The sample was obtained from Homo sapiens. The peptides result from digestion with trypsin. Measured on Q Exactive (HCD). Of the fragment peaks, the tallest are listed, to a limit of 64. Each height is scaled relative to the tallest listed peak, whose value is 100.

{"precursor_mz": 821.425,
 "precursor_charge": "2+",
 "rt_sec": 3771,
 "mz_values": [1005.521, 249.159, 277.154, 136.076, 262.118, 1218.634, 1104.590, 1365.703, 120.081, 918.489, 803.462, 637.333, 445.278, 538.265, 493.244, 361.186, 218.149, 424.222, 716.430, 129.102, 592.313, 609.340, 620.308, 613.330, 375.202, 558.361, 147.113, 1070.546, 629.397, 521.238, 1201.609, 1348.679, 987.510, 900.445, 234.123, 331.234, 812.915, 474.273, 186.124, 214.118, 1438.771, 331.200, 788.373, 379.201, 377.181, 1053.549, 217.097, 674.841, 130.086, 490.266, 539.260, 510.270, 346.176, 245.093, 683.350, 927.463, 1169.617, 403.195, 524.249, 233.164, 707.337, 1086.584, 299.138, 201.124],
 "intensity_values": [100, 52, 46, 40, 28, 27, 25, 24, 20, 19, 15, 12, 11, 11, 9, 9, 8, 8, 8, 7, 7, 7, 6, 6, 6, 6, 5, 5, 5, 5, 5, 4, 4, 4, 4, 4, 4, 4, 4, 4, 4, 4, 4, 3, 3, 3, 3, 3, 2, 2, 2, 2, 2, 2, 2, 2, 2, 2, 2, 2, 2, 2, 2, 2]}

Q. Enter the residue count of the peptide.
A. Peptide length = 15 residues.

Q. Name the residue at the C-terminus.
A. K (lysine).

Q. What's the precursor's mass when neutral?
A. That works out to 1640.835 Da: (m/z − 1.00728) × 2.

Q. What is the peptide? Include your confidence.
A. YLFNVSDSSALNLAK
Reliability: 99%
Other candidates: -

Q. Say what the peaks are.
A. y10 (1005.521), a2 (249.159), b2 (277.154), imm. Y (136.076), internal FN (262.118), y12 (1218.634), y11 (1104.590), y13 (1365.703), imm. F (120.081), y9 (918.489), y8 (803.462), b5 (637.333), y4 (445.278), b4 (538.265), internal FNV (361.186), y2 (218.149), b3 (424.222), y7 (716.430), y1-H2O (129.102), a5 (609.340), b5-NH3 (620.308), internal LFN (375.202), y5 (558.361), y1 (147.113), y6 (629.397), b4-NH3 (521.238), y12-NH3 (1201.609), y13-NH3 (1348.679), y10-H2O (987.510), internal FN-CO (234.123), y3 (331.234), precursor-NH3^2 (812.915), internal LFNV (474.273), internal NV-CO (186.124), internal NV (214.118), y13-NH3^2 (674.841), y1-NH3 (130.086), a4 (510.270), y13^2 (683.350), b6-NH3 (707.337), y11-H2O (1086.584), y2-NH3 (201.124)

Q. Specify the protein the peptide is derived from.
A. Double-stranded RNA-specific adenosine deaminase (ADAR, P55265), residues 306 to 320.

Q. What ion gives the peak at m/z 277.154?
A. m/z 277.154, ion b2, the first 2 residues (YL), charge 1+.

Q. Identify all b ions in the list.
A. b2, b3, b4 and b5.

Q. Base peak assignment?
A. The annotation at m/z 1005.521 is y10, which stands for the last 10 residues (SDSSALNLAK), charge 1+.